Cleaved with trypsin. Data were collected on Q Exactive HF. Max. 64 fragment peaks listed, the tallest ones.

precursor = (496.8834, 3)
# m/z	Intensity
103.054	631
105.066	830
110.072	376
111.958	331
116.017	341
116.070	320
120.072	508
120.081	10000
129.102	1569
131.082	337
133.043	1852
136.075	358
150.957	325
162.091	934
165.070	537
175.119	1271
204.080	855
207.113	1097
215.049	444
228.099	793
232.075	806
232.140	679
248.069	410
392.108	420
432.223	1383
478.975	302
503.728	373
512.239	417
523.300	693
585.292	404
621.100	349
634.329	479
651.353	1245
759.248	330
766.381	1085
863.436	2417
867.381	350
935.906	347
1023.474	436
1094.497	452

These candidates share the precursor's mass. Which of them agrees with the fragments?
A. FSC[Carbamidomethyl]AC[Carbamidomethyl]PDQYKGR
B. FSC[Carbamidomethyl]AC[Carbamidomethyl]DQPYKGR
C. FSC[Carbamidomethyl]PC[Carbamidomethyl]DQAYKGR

The answer is A.

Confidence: high
Fragment assignments:
120.081 Imm-F
133.043 Imm-C(cam)
136.075 Imm-Y
175.119 y1
204.080 internal C[Carbamidomethyl]A-CO
207.113 a2
232.075 internal C[Carbamidomethyl]A
232.140 y2
248.069 internal SC[Carbamidomethyl]
392.108 internal C[Carbamidomethyl]AC[Carbamidomethyl]
432.223 y7++
503.728 y8-NH3++
512.239 y8++
523.300 y4
634.329 y5-NH3
651.353 y5
766.381 y6
863.436 y7
1023.474 y8
1094.497 y9